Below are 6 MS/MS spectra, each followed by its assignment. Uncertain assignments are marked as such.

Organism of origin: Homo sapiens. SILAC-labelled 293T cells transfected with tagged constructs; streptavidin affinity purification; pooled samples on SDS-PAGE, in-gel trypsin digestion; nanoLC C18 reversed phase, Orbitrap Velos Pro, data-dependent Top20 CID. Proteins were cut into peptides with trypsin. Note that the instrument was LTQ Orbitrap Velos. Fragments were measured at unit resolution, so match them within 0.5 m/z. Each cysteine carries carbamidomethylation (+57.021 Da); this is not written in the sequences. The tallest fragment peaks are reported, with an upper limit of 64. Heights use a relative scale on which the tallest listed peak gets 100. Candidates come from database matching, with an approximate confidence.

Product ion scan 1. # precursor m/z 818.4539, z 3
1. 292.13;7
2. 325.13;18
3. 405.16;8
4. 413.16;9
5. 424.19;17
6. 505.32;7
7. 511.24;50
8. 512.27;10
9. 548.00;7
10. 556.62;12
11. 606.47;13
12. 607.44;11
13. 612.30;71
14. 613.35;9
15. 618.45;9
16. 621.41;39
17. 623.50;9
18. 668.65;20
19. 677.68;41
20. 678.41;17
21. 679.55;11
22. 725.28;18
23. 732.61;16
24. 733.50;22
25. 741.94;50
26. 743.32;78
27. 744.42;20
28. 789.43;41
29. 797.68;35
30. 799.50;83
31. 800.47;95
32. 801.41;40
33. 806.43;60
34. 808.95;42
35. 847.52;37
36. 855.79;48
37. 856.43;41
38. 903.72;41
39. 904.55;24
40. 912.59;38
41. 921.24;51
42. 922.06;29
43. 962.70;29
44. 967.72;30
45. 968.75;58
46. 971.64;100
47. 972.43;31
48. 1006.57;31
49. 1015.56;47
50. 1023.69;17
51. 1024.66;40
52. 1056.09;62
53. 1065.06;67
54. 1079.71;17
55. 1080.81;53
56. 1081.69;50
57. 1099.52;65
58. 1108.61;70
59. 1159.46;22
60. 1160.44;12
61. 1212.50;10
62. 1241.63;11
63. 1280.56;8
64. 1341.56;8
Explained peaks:
y(3) +SGR[Label:13C(6)]	325.13
y(4) +V	424.19
y(5) +S	511.24
y(6) +T	612.30
y(7) +M	743.32
y(8) +I	856.43
y(10) +QD	1099.52
y(11) +L	1212.50
y(12) +E	1341.56
b(7)	789.43
b(11)	1241.63
b(11)++	621.41
b(13)++ +LQ	741.94
b(14)++ +D	799.50
b(15)++ +I	855.79
b(18)++ +MTS	1015.56
b(19)++ +V	1065.06
b(20)++ +S	1108.61
y(7)-H2O	725.28
b(10)-H2O++	548.00
b(16)-H2O++	912.59
y(5) iso1	512.27
y(6) iso1	613.35
y(7) iso1	744.42
Call: TLR[Label:13C(6)]DPSLPLLELQDIMTSVSGR[Label:13C(6)]
Posterior probability: 0.99
Precursor error: +0.0 ppm | Bond coverage: 12 of 21 | Observed mass: 2452.340 Da

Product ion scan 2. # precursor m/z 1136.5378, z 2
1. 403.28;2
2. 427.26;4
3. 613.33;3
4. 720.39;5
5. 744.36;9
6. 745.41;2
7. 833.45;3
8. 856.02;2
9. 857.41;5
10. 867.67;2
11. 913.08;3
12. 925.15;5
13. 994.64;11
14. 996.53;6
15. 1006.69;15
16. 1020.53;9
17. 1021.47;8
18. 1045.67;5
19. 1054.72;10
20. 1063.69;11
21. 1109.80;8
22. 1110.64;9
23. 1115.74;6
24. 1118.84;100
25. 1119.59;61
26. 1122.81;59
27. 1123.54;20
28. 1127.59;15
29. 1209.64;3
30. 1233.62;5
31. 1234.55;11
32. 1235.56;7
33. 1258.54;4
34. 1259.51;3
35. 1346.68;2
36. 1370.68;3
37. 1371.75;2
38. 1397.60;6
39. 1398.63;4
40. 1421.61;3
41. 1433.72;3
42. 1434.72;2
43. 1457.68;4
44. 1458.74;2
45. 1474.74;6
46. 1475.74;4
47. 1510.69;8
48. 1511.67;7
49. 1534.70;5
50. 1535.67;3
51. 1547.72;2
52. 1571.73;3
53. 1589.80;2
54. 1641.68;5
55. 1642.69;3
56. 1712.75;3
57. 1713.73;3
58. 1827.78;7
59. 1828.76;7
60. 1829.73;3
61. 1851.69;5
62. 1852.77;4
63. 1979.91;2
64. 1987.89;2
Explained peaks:
y(3) +KQK	403.28
y(6) +MAD	720.39
y(7) +I	833.45
y(8) +Y	996.53
y(10) +NV	1209.64
y(11) +H	1346.68
y(12) +S	1433.72
y(13) +N	1547.72
y(14)++ +Y	856.02
y(15)++ +N	913.08
y(16) +Y	1987.89
y(16)++	994.64
b(10)-H2O	1258.54
b(11)-H2O	1421.61
b(12)-H2O	1534.70
b(15)-H2O	1851.69
b(16)-H2O	1979.91
b(17)-H2O++	1054.72
b(8) or b(17)++	1063.69
p-H2O++	1127.59
y(12) iso1	1434.72
Call: [Acetyl]-LEYNYNSHNVYIMADKQK
Posterior probability: 0.85
Also possible: none of these [0.15]
Precursor error: -0.9 ppm | Bond coverage: 11 of 17 | Observed mass: 2271.061 Da

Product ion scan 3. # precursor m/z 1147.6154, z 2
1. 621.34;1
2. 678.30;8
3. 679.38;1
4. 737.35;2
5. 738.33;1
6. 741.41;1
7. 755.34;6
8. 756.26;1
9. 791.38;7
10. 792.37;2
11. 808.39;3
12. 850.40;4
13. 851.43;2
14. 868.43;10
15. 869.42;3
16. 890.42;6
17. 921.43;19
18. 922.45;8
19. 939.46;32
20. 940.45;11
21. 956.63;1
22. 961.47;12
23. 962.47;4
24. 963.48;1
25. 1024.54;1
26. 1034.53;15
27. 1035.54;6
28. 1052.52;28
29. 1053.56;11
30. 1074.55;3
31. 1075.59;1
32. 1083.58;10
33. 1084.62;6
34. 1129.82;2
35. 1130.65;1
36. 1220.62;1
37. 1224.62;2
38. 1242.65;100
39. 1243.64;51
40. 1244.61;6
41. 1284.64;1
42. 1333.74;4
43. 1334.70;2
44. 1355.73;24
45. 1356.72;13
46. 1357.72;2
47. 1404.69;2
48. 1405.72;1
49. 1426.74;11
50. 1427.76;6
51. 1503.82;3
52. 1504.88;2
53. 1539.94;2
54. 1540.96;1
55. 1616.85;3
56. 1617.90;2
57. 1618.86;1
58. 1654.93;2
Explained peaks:
y(7)	678.30
y(8) +I	791.38
y(9) +V	890.42
y(10) +A	961.47
y(11) +I	1074.55
y(13) +PA	1242.65
y(14) +L	1355.73
y(15) +A	1426.74
y(16) +L	1539.94
b(7)	755.34
b(8) +L	868.43
b(9) +A	939.46
b(10) +L	1052.52
b(12) +PA	1220.62
b(13) +I	1333.74
b(14) +A	1404.69
b(15) +V	1503.82
b(16) +I	1616.85
b(7)-H2O	737.35
b(8)-H2O	850.40
b(9)-H2O	921.43
b(10)-H2O	1034.53
y(7) iso1	679.38
b(7) iso1	756.26
y(8) iso1	792.37
b(8) iso1	869.42
b(9) iso1	940.45
y(10) iso1	962.47
b(10) iso1	1053.56
y(11) iso1	1075.59
y(13) iso1	1243.64
b(13) iso1	1334.70
y(14) iso1	1356.72
b(14) iso1	1405.72
y(15) iso1	1427.76
b(15) iso1	1504.88
y(16) iso1	1540.96
b(16) iso1	1617.90
Call: [Acetyl]-ALGVEQDLALPAIAVIGDQSSGK
Posterior probability: 0.40
Also possible: none of these [0.60]
Observed mass: 2293.216 Da

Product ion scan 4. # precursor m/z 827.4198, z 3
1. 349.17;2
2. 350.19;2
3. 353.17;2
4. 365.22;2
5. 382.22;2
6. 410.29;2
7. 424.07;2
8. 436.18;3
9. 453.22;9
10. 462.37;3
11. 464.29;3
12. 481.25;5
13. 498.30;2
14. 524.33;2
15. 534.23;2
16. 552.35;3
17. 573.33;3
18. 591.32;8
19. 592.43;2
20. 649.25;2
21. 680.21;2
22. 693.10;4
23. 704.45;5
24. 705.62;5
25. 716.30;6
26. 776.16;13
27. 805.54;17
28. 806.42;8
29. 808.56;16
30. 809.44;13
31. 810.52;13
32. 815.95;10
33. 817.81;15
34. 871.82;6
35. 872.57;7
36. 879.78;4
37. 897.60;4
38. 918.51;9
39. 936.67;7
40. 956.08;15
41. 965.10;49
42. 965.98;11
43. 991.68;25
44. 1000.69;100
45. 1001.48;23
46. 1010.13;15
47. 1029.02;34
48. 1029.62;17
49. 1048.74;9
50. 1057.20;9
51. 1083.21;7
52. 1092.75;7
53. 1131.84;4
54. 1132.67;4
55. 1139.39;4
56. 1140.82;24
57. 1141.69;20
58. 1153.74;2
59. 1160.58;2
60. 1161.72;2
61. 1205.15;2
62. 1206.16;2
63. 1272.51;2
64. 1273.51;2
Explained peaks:
y(4)	462.37
y(6) +LE	704.45
y(7) +T	805.54
y(8) +I	918.51
y(10) +EL	1160.58
y(12)++ +SH	693.10
y(18)++	965.10
y(19)++ +A	1000.69
y(20)++ +I	1057.20
y(21)++ +A	1092.75
b(5)	481.25
b(6) +A	552.35
b(20)++	1010.13
b(23)++ +ISS	1153.74
y(5)-H2O	573.33
y(18)-H2O++	956.08
y(19)-H2O++	991.68
b(15)-H2O++	716.30
a(5)	453.22
a(6)	524.33
y(7) iso1	806.42
Call: AQN[Ammonia-loss]AIAGEGMGISHELITLEISSR
Posterior probability: 0.60
Also possible: AQ[Ammonia-loss]NAIAGEGMGISHELITLEISSR [0.10]; none of these [0.30]
Localization is not certain.
Observed mass: 2479.238 Da

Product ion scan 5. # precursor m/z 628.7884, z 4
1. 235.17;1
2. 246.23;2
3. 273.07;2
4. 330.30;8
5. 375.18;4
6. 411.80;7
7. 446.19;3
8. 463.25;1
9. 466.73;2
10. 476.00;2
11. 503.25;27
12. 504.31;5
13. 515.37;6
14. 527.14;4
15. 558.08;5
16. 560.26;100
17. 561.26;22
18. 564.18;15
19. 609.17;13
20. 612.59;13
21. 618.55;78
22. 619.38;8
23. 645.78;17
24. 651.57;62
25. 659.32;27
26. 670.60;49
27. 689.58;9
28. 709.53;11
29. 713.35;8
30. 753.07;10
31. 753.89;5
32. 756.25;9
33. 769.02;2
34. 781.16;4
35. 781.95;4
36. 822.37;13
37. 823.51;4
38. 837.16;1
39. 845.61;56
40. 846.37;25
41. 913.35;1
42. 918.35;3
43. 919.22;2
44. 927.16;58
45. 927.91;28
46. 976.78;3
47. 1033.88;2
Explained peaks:
y(2) +AR	246.23
y(4) +AE	446.19
y(5) +G	503.25
y(6) +G	560.26
y(7) +V	659.32
y(7)++	330.30
y(8) +Y	822.37
y(8)++	411.80
b(12)++	709.53
b(13)++ +S	753.07
b(15)++ +GQ	845.61
b(15)+++	564.18
b(16)++ +Y	927.16
b(16)+++	618.55
b(17)++ +V	976.78
b(17)+++	651.57
b(18)+++ +G	670.60
b(19)+++ +G	689.58
b(21)+++ +AE	756.25
y(6) iso1	561.26
y(8) iso1	823.51
Call: N[Deamidated]NYRNAHSATTWSGQYVGGAEAR as its M+1 isotope
Posterior probability: 0.35
Also possible: N[Deamidated]N[Deamidated]YRNAHSATTWSGQYVGGAEAR [0.15]; N[Deamidated]NYRN[Deamidated]AHSATTWSGQYVGGAEAR [0.15]; NN[Deamidated]YRN[Deamidated]AHSATTWSGQYVGGAEAR [0.10]; none of these [0.25]
Observed mass: 2511.124 Da (M+1 peak)

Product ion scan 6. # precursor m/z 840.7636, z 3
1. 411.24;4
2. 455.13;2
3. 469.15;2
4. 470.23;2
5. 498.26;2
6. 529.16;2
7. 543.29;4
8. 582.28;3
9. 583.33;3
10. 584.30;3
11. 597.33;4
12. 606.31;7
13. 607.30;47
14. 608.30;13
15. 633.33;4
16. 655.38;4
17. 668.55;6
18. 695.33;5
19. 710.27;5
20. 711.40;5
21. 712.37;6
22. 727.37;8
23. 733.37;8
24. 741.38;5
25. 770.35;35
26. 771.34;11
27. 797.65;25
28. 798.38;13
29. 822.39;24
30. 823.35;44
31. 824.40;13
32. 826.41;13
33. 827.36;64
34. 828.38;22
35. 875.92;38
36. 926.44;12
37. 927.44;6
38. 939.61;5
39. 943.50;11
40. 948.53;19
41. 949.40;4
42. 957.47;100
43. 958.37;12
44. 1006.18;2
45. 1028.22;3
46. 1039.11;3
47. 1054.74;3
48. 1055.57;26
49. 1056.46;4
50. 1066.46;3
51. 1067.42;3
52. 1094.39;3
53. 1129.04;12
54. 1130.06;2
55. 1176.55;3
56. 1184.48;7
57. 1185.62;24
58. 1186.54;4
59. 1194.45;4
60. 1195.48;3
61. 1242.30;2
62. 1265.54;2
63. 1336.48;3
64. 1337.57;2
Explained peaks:
y(3) +M[Oxidation]IK[Label:2H(4)]	411.24
y(5) +PV	607.30
y(6) +Y	770.35
y(7) +G	827.36
y(8) +V	926.44
y(10) +EE	1184.48
b(10)	1066.46
b(11) +Q	1194.45
b(12) +A	1265.54
b(12)++	633.33
b(14)++ +AE	733.37
b(15)++ +E	797.65
b(17)++ +VG	875.92
b(18)++ +Y	957.47
b(21)++ +PVM[Oxidation]	1129.04
b(22)++ +I	1185.62
b(18)-H2O++	948.53
y(9) or b(20)++	1055.57
y(5) iso1	608.30
y(6) iso1	771.34
y(7) iso1	828.38
y(8) iso1	927.44
b(11) iso1	1195.48
Call: GYVK[Label:2H(4)]DVDDGLQAAEEVGYPVM[Oxidation]IK[Label:2H(4)]
Posterior probability: 0.99
Precursor error: -0.6 ppm | Bond coverage: 12 of 22 | Observed mass: 2519.269 Da